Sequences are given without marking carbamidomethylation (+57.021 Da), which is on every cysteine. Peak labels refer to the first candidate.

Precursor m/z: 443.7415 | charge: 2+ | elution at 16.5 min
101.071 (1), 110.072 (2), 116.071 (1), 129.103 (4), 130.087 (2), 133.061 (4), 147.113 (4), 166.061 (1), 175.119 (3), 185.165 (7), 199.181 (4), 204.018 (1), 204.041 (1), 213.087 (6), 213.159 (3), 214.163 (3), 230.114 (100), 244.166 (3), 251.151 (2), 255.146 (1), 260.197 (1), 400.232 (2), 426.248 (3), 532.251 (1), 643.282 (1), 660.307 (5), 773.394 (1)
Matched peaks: y1 +R (175.12), y4 +DNQ (532.25), y5 +Q (660.31), y6 +L (773.39), y5-NH3 (643.28), a2 (199.18), imm Q (101.07)
First choice: LLQDNQR (0.90)
Mods: none; Share of listed intensity explained: 10%; Backbone bonds with an ion: 4 of 6; Protein match: E3 ubiquitin-protein ligase LRSAM1 (LRSAM1, Q6UWE0); Protein positions: 342-348; Taxon: Homo sapiens; Neutral mass: 885.468 Da; Order not fixed by the main ion series: D4-Q6

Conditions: The sample is from Homo sapiens. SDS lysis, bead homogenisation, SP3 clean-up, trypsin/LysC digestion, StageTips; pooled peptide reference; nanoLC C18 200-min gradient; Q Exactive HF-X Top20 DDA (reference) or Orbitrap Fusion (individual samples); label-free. Sample conditions: run type: pooled QC; method: Q Exactive HF-X, label-free data-dependent acquisition, unfractionated. The proteins had been digested by trypsin. Tandem mass spectra were obtained by HCD.